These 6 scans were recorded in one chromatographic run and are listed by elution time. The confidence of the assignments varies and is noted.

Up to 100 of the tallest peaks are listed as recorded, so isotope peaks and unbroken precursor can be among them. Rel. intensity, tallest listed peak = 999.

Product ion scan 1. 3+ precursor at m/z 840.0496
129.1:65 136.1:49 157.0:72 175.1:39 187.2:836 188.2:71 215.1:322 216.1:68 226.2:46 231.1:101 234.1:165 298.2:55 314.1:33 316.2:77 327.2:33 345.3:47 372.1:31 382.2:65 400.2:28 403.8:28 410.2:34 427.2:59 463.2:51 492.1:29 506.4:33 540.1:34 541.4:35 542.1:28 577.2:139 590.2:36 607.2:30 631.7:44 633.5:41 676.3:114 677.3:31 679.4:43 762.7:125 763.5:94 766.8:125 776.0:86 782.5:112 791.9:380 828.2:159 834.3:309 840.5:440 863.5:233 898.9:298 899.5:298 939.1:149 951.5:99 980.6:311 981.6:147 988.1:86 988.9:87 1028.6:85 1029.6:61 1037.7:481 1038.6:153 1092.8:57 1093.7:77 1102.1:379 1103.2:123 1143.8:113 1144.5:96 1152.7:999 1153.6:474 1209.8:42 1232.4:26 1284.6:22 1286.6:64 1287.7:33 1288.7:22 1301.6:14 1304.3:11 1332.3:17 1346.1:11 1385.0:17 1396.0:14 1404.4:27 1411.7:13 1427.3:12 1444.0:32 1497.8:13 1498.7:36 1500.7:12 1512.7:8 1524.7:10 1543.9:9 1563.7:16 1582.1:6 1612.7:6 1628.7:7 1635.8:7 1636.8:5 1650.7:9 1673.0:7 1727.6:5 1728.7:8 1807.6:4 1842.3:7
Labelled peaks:
234.1	y2
175.1	y3 2+
463.2	y5
577.2	y6
676.3	y7
763.5	y8
382.2	y8 2+
951.5	y10
1286.6	y13
1498.7	y15
828.2	y16 2+
863.5	y17 2+
898.9	y18 2+
980.6	y19 2+
1037.7	y20 2+
1102.1	y21 2+
1152.7	y22 2+
215.1	b2
316.2	b3
1232.4	b11
129.1	y1-H2O
298.2	b3-H2O
427.2	b4-H2O
541.4	b5-H2O
187.2	a2
1028.6	b19 2+ or y20-H2O 2+
834.3	parent-H2O 3+
136.1	Imm-Y
677.3	y7 isotope
1287.7	y13 isotope
Ranking: {"TLTENYAARPDGDYTSSVNGGN(deam)SK": 0.90, "TLTENYAARPDGDYTSSVN(deam)GGNSK": 0.05}
These differ only in where the modification sits.
Calculated monoisotopic mass: 2517.1256 Da; Backbone bonds with an ion: 16 of 23; Species: Mus musculus; Measured neutral mass: 2517.127 Da; Stretches of unproven order: T1-L2, P10-D11, G12-Y14, T15-S16, S23-K24

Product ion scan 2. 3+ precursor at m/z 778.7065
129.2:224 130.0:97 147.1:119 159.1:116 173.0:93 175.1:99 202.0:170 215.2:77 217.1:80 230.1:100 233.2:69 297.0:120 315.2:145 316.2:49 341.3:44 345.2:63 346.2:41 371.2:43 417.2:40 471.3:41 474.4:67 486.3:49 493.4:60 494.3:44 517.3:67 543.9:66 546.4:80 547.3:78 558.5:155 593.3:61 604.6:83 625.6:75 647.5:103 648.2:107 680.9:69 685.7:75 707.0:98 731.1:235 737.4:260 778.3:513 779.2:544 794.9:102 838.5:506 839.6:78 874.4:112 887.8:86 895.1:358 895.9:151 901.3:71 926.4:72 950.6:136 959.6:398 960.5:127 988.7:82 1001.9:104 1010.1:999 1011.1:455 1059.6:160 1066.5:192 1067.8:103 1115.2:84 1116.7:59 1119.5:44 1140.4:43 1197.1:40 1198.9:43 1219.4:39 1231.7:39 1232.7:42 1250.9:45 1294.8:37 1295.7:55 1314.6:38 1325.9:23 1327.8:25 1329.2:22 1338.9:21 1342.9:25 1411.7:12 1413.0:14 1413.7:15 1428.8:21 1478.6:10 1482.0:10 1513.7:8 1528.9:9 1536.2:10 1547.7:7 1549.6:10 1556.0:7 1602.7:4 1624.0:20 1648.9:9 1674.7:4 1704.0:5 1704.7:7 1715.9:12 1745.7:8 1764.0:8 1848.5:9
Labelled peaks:
175.1	y1
558.5	y8 2+
737.4	y11 2+
794.9	y12 2+
838.5	y13 2+
895.1	y14 2+
959.6	y15 2+
1010.1	y16 2+
1066.5	y17 2+
202.0	b2
315.2	b3
731.1	b13 2+
1001.9	b17 2+
950.6	y15-H2O 2+
297.0	b3-H2O
517.3	a5
Ranking: {"NSITEISDNEDELLEYHRR isolated at M+1": 0.99}
Calculated monoisotopic mass: 2332.0931 Da; Backbone bonds with an ion: 11 of 18; Species: Mus musculus; Measured neutral mass: 2333.098 Da (M+1 peak); Stretches of unproven order: N1-S2, N9-D11, E12-L13, L14-H17

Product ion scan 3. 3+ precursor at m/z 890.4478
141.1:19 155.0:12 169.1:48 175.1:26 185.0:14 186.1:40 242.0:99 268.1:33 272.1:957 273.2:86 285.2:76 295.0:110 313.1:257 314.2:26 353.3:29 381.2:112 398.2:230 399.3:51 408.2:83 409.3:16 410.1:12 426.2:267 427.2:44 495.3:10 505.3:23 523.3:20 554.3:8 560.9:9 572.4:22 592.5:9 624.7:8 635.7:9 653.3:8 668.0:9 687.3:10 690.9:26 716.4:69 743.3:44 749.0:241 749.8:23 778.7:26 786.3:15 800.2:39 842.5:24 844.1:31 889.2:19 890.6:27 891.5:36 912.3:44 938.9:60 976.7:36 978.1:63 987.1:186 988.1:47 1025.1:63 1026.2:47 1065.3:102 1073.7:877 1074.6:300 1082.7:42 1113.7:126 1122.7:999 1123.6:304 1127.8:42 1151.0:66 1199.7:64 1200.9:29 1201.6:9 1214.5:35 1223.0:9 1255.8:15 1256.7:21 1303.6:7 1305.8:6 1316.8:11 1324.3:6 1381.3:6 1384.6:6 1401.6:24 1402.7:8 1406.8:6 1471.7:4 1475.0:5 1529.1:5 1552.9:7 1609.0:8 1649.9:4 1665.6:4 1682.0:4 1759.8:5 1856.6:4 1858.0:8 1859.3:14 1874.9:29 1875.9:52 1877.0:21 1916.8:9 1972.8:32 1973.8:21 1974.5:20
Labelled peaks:
175.1	y1
272.1	y2
1122.7	y20 2+
749.0	y20 3+
1214.5	y22 2+
842.5	y23 3+
242.0	b3
313.1	b4
426.2	b5
523.3	b6
976.7	y18-H3PO4 2+
1025.1	y19-H3PO4 2+
1065.3	y19-H2O 2+
1113.7	y20-H2O 2+
295.0	b4-H2O
408.2	b5-H2O
505.3	b6-H2O
1151.0	b23-H3PO4 2+
285.2	a4
398.2	a5
1073.7	y20-H3PO4 2+ or y19 2+
409.3	b5-H2O isotope
427.2	b5 isotope
Ranking: {"SGPALPPEGTLARS(ph)PSIDSIQKDPR": 0.60, "SGPALPPEGTLARSPSIDS(ph)IQKDPR": 0.10, "SGPALPPEGTLARSPS(ph)IDSIQKDPR": 0.10, "SGPALPPEGT(ph)LARSPSIDSIQKDPR": 0.05}
These differ only in where the modification sits.
Species: Mus musculus; Measured neutral mass: 2668.322 Da

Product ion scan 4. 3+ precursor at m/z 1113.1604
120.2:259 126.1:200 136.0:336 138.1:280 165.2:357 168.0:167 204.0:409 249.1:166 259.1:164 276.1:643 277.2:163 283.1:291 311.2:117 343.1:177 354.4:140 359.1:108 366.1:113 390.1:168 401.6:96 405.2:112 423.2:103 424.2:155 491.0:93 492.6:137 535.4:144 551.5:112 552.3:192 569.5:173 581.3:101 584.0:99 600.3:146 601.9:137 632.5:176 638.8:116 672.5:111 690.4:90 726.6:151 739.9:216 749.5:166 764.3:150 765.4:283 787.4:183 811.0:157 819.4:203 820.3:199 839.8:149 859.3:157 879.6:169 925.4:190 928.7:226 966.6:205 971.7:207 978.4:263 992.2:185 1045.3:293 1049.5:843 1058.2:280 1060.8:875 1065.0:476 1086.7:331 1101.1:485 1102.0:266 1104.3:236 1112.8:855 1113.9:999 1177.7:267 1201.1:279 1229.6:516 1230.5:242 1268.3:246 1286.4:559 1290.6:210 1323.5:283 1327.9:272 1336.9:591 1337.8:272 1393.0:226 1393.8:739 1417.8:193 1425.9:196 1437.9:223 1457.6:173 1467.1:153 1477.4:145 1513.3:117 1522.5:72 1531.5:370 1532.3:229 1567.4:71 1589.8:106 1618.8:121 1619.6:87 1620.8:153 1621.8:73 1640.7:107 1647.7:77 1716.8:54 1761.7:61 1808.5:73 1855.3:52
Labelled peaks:
819.4	y7
600.3	y11 2+
978.4	y18 2+
1229.6	y22 2+
1286.4	y23 2+
1336.9	y24 2+
1393.0	y25 2+
1457.6	y26 2+
1531.5	y27 2+
276.1	b2
423.2	b3
552.3	b4
879.6	b7
259.1	b2-NH3
1060.8	b18-H2O 2+
405.2	b3-H2O or y4-NH3
569.5	y5 or b9 2+
136.0	Imm-Y
Ranking: {"FQFELTLEEEDSEGPEKEGEGHSYFSSTK isolated at M+1": 0.90}
Calculated monoisotopic mass: 3335.4630 Da; Backbone bonds with an ion: 9 of 28; Species: Mus musculus; Measured neutral mass: 3336.459 Da (M+1 peak); Stretches of unproven order: F1-Q2, E8-D11, S12-E18, G19-H22, S23-K29

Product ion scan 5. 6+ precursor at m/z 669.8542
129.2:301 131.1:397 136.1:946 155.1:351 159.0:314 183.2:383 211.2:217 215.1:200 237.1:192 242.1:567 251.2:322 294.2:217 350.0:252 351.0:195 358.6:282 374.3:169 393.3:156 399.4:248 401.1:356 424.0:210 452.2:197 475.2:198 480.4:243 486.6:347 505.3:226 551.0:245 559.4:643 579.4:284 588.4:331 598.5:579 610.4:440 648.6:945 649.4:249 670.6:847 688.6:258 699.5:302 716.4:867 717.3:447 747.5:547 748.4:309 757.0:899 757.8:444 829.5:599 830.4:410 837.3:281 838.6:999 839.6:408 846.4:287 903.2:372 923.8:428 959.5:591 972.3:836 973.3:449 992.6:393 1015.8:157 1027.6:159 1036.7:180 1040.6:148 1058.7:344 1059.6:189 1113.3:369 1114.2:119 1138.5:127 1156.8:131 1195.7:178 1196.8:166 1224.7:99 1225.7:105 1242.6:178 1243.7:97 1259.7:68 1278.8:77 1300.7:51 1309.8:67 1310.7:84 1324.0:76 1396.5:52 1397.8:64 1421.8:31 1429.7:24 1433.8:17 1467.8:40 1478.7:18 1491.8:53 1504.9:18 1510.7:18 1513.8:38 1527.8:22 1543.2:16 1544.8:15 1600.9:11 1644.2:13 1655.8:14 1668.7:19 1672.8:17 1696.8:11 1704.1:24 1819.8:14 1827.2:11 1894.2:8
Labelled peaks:
294.2	y2
452.2	y4
610.4	y6
747.5	y7
374.3	y7 2+
846.4	y8
424.0	y8 2+
959.5	y9
480.4	y9 2+
1058.7	y10
1195.7	y11
598.5	y11 2+
757.0	y14 2+
838.6	y15 2+
923.8	y17 2+
972.3	y18 2+
648.6	y18 3+
1015.8	y19 2+
1259.7	y23 2+
1324.0	y24 2+
1224.7	y33 3+
1300.7	y35 3+
242.1	b2
579.4	b5
716.4	b6
358.6	b6 2+
829.5	b7
1113.3	b20 2+
1527.8	b27 2+
129.2	y1-H2O
505.3	y5-H2O
1040.6	y10-H2O
1225.7	a11
1467.8	a13
992.6	b17 2+ or y27 3+
1242.6	b22-H2O 2+ or b22-NH3 2+
136.1	Imm-Y
717.3	b6 isotope
748.4	y7 isotope
830.4	b7 isotope
1059.6	y10 isotope
1196.8	y11 isotope
Ranking: {"LQTVHHIPLTINKEDDESPGLYGFLHVIVHSATGFK isolated at M+1": 0.98}
Calculated monoisotopic mass: 4012.0847 Da; Backbone bonds with an ion: 22 of 35; Species: Mus musculus; Measured neutral mass: 4013.082 Da (M+1 peak); Stretches of unproven order: V4-H5, P8-N12, E14-E17, G23-L25, S31-A32, T33-G34, F35-K36

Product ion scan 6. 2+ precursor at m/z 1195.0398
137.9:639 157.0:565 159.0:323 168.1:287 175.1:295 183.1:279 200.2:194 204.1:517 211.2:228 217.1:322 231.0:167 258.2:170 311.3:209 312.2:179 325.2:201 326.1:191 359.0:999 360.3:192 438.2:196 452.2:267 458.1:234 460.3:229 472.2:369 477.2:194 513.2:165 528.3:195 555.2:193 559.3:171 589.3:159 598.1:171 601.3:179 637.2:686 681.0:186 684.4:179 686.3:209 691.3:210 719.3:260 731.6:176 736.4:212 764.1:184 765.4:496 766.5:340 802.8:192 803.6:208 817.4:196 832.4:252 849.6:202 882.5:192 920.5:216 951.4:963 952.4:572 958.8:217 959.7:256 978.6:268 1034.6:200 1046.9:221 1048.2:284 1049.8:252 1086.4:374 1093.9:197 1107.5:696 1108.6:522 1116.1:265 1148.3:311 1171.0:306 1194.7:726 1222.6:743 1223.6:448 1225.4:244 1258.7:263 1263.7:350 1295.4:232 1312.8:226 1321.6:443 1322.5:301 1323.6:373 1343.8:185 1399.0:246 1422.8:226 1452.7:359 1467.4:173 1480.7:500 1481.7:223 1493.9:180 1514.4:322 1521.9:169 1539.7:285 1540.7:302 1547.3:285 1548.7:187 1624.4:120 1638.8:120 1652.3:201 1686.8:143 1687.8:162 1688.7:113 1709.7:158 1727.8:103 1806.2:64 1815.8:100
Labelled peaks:
175.1	y1
452.2	y4
637.2	y6
765.4	y7
951.4	y8
1107.5	y10
1222.6	y11
1321.6	y12
1452.7	y13
1539.7	y14
1686.8	y15
1815.8	y16
472.2	b4
849.6	b7
684.4	b6-H2O
832.4	b7-NH3
217.1	a2
159.0	Imm-W
952.4	y8 isotope
1108.6	y10 isotope
1223.6	y11 isotope
1322.5	y12 isotope
1540.7	y14 isotope
1687.8	y15 isotope
Ranking: {"IMNLTEFSMVDGVWQGQSCSR isolated at M+1": 0.99}
Calculated monoisotopic mass: 2387.0708 Da; Backbone bonds with an ion: 13 of 20; Species: Mus musculus; Measured neutral mass: 2388.065 Da (M+1 peak); Stretches of unproven order: I1-L4, G12-V13, G16-Q17, S18-S20

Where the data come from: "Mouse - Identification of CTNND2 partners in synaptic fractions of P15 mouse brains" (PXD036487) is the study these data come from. This one is from Mus musculus. The study seeks binding partners of the synaptic protein CTNND2 (delta-catenin) in developing synapses. Synaptic membrane fractions from postnatal day 15 mouse brains were immunoprecipitated with an anti-CTNND2 antibody or control rabbit IgG, and the bound proteins were identified by LC-MS/MS. Sample conditions: strain: Swiss; material: brain synaptic membrane fraction; time: postnatal day 15. The peptides result from digestion with trypsin. The instrument was Orbitrap Fusion, and the fragmentation method was HCD. Fragment m/z values are accurate only to about 0.5.